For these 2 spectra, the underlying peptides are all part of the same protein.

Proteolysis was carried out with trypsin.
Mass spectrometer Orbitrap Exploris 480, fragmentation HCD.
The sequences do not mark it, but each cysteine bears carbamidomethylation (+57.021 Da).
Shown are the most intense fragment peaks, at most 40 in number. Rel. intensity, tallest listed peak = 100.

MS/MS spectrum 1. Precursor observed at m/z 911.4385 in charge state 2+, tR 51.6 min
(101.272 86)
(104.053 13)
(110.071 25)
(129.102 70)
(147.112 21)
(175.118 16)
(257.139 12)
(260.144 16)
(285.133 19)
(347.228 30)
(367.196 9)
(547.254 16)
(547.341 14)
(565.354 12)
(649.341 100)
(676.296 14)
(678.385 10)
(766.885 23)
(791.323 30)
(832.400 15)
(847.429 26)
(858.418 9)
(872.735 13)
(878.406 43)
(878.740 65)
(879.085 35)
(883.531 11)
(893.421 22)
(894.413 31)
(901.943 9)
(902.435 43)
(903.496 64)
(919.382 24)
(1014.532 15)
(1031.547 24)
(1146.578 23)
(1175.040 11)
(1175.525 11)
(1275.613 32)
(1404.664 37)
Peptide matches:
  ASMKEEDQPQMTVSLK, probability 0.99
Fragment annotation:
- 104.05: imm. M
- 129.10: y1-H2O
- 147.11: y1
- 260.14: internal MK
- 347.23: y3
- 547.25: b5
- 547.34: y5
- 676.30: b6
- 678.39: y6
- 766.89: y13²⁺
- 791.32: b7
- 832.40: y14²⁺
- 902.44: p-H2O²⁺
- 903.50: y8
- 919.38: b8
- 1014.53: y9-NH3
- 1031.55: y9
- 1146.58: y10
- 1275.61: y11
- 1404.66: y12

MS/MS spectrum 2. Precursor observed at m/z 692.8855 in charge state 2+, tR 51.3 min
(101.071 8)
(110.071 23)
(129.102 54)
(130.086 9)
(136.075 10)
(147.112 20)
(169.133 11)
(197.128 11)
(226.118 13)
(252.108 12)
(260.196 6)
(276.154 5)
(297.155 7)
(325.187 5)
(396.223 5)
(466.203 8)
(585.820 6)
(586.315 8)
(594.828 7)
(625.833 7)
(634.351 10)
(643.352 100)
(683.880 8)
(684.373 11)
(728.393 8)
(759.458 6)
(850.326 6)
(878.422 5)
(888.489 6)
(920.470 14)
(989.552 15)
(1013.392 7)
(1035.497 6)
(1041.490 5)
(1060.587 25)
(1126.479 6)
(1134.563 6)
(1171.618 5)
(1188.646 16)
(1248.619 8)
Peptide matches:
  VPQATELEKLEK, probability 0.99
Fragment annotation:
- 101.07: imm. Q
- 129.10: y1-H2O
- 130.09: y1-NH3
- 147.11: y1
- 169.13: a2
- 197.13: b2
- 226.12: internal PQ
- 276.15: y2
- 297.16: internal PQA
- 325.19: b3
- 396.22: b4
- 585.82: y10-H2O²⁺
- 586.32: y10-NH3²⁺
- 594.83: y10²⁺
- 634.35: y11-H2O²⁺
- 643.35: y11²⁺
- 683.88: p-H2O²⁺
- 684.37: p-NH3²⁺
- 759.46: y6
- 989.55: y8
- 1060.59: y9
- 1171.62: y10-NH3
- 1188.65: y10
Looks chimeric with: HNVDPDGDYLIK [z=2] - b2 252.11, y2 260.20, b4 466.20, b8 850.33, y8 920.47, b9 1013.39, y9 1035.50, b10 1126.48, y10 1134.56

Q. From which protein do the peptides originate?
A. Biopolymer transporter ExbD (DW712_06355, A0A139KNY0, Bacteroides intestinalis).

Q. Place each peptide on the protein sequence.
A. VPQATELEKLEK (48-59), ASMKEEDQPQMTVSLK (106-121).

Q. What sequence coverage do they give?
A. The protein has 154 residues and they cover 28 of them (18%).